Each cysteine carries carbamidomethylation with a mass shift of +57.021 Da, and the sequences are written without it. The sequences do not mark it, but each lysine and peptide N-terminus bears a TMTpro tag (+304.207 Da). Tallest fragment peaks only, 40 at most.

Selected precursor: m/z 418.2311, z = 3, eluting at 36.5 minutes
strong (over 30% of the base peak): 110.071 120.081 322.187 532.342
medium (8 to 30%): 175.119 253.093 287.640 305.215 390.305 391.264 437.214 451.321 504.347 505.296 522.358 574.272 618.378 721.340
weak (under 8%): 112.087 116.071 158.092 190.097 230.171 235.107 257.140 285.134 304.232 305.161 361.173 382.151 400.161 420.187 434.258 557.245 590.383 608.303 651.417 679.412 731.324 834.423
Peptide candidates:
* NIFHDFR - 99%
Modified residues: only the fixed ones
Fragment matches: {"imm H": 110.071, "imm R-NH3": 112.087, "imm F": 120.081, "y1-NH3": 158.092, "y1": 175.119, "internal-HD": 253.093, "internal-FH-CO": 257.140, "internal-FH": 285.134, "y4++": 287.640, "y2-NH3": 305.161, "whole tag": 305.215, "y2": 322.187, "y5++": 361.173, "a1": 391.264, "internal-FHD": 400.161, "y3-NH3": 420.187, "y3": 437.214, "a2": 504.347, "b2": 532.342, "y4-NH3": 557.245, "y4": 574.272, "a3": 651.417, "b3": 679.412, "y5": 721.340, "y6": 834.423}

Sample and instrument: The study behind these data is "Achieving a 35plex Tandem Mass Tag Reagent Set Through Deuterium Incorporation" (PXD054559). The sample was sourced from Homo sapiens. Experimental condition: material: cells. The peptides come from proteins digested with trypsin. Peptides were fragmented with HCD.